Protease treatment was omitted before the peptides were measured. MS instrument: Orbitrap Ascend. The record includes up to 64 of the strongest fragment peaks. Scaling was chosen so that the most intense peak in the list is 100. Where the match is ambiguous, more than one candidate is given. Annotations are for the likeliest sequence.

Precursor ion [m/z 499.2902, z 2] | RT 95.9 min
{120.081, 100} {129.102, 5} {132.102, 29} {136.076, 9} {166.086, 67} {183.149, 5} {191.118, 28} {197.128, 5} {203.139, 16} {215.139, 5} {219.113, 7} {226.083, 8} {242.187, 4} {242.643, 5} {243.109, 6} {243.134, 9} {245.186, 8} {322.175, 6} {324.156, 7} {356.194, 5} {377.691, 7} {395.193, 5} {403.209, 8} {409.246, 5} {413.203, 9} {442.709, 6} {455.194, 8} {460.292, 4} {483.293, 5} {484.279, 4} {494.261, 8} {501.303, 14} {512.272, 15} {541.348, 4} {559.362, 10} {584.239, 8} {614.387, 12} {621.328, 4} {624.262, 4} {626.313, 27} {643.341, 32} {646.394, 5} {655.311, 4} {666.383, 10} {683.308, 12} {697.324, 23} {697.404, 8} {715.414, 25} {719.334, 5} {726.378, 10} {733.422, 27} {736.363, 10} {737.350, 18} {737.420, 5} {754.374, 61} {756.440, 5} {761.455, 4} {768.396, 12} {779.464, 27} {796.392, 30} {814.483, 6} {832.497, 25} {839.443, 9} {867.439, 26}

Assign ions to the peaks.
166.086: y1+ +F, 666.383: y6+, 779.464: y7+ +L, 219.113: b2+ +AF, 460.292: b4+ +LK, 559.362: b5+ +V, 646.394: b6+ +S, 733.422: b7+ +S, 832.497: b8+ +V, 761.455: y7-H2O+, 541.348: b5-H2O+, 715.414: b7-H2O+, 814.483: b8-H2O+, 191.118: a2+, 120.081: imm F

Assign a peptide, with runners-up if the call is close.
AFLKVSSVF - 99%

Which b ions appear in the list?
b2, b4, b5, b6, b7 and b8.

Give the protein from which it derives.
Ran GTPase-activating protein 1 (RANGAP1, P46060), residues 472 to 480.

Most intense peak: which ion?
The peak at m/z 120.081 comes from imm F, that is, the immonium ion of phenylalanine.